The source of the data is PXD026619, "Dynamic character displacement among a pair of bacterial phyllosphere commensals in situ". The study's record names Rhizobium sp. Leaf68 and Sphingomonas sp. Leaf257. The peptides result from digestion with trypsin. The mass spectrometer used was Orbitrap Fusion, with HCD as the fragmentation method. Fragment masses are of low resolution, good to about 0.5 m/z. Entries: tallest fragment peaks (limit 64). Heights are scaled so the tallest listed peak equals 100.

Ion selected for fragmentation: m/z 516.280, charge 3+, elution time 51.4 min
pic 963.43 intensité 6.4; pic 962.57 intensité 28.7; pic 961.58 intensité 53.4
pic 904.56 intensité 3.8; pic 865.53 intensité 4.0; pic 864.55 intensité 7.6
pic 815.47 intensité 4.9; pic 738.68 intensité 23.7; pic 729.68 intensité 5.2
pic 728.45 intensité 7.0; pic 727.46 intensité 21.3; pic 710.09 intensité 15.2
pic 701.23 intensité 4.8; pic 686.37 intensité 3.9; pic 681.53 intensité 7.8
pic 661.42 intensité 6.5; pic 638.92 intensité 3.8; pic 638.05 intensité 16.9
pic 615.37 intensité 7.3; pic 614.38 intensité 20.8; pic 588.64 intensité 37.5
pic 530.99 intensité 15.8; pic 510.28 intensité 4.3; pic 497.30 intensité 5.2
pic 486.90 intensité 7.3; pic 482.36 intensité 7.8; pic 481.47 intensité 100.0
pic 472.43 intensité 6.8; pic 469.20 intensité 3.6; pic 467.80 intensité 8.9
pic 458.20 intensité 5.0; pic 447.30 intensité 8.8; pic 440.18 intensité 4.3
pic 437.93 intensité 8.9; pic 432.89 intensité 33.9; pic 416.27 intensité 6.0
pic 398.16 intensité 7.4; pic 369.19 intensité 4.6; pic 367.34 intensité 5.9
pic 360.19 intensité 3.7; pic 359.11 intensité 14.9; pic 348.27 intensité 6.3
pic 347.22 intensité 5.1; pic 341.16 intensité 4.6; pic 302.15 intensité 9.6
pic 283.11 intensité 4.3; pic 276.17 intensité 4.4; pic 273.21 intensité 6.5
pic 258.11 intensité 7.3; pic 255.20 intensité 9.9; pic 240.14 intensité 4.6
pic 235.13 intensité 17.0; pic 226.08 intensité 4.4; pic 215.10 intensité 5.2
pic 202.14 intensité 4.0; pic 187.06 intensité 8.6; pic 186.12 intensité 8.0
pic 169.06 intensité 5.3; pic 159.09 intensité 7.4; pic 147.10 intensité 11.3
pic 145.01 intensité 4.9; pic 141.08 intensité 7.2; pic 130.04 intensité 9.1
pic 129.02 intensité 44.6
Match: AGGSVDVPHLVPAAEK
Match probability: 99%
Alternative assignments: none close
Chemical formula: C68H111N19O22
Monoisotopic mass: 1545.8151 Da
Share of listed intensity explained: 66%
Backbone bonds with an ion: 13 of 15
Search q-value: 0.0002
Protein match: Large ribosomal subunit protein uL15 (rplO, A0ABU5LV85)
Order taken from the database: V11-A13
What each peak is: 129.02 [b2], 147.10 [y1], 186.12 [b3], 255.20 [b4-H2O], 273.21 [b4], 276.17 [y2], 347.22 [y3], 432.89 [y8 2+], 469.20 [b6-H2O], 481.47 [y9 2+], 497.30 [y5-H2O], 530.99 [y10 2+], 588.64 [y11 2+], 614.38 [y6], 615.37 [y6 isotope], 638.05 [y12 2+], 681.53 [y13 2+], 710.09 [y14 2+], 727.46 [y7], 728.45 [y7 isotope], 738.68 [y15 2+], 864.55 [y8], 865.53 [y8 isotope], 961.58 [y9], 962.57 [y9 isotope]